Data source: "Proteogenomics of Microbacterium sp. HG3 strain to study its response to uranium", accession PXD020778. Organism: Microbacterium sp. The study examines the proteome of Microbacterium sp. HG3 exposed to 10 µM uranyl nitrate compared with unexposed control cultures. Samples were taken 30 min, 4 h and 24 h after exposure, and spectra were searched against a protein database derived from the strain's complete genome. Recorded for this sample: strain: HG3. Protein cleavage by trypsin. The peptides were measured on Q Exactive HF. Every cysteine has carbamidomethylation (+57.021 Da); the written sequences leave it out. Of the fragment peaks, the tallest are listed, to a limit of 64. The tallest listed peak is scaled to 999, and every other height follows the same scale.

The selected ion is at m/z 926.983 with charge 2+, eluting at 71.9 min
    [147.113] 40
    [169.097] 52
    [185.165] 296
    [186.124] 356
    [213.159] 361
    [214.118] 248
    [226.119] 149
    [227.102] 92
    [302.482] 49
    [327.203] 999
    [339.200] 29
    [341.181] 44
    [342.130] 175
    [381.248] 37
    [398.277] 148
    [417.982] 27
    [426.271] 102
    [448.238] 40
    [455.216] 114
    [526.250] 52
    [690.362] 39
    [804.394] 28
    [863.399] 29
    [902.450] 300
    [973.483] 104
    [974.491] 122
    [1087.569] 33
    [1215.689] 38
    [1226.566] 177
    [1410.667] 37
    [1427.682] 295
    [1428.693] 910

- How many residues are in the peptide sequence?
  It has 17 residues.

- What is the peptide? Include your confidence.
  {"IVNVPEDLAPDELTAEK": "99%"}

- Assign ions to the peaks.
  147.113: y1; 169.097: AP internal; 185.165: a2; 186.124: VN-CO internal; 213.159: b2; 214.118: VN internal; 227.102: PE internal; 327.203: b3; 342.130: PED internal; 398.277: a4; 426.271: b4; 448.238: y4; 455.216: PEDL internal; 526.250: PEDLA internal; 690.362: y6; 902.450: y8; 973.483: y9; 974.491: y9 isotope; 1410.667: y13-NH3; 1427.682: y13

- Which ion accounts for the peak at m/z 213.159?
  m/z 213.159 is labelled b2, which refers to the first 2 residues (IV), charge 1+.

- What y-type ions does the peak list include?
  y1, y4, y6, y8, y9 and y13.